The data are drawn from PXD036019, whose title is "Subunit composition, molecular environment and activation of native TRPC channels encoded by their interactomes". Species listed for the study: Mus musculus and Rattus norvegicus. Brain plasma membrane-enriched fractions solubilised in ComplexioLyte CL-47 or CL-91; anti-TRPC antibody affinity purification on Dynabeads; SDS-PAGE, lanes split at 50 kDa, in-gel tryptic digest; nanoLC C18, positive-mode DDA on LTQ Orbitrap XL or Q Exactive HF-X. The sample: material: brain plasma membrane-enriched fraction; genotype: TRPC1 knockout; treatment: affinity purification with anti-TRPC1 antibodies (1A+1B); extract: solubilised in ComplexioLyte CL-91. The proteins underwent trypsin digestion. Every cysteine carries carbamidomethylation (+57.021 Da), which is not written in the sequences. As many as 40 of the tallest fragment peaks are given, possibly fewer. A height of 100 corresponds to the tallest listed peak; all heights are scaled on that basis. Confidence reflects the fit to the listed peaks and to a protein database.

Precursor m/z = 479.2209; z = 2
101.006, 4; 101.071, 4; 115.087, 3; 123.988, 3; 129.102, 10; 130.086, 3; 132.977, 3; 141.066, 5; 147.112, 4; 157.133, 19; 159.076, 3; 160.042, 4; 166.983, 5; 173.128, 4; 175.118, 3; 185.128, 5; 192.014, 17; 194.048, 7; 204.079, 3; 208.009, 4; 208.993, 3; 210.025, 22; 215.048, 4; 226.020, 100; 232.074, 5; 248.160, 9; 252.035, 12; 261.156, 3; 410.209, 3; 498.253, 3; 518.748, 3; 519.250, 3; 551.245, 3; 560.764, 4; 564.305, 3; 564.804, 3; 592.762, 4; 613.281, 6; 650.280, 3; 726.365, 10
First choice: ACLDSTYK
Estimated probability: 90%
Chemical formula: C40H64N10O15S
Monoisotopic mass: 956.4273 Da
Cleavages seen: 4 of 7
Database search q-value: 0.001
Annotated peaks: 129.102 y1-H2O, 130.086 y1-NH3, 147.112 y1, 204.079 a2, 232.074 b2, 498.253 y4, 613.281 y5, 726.365 y6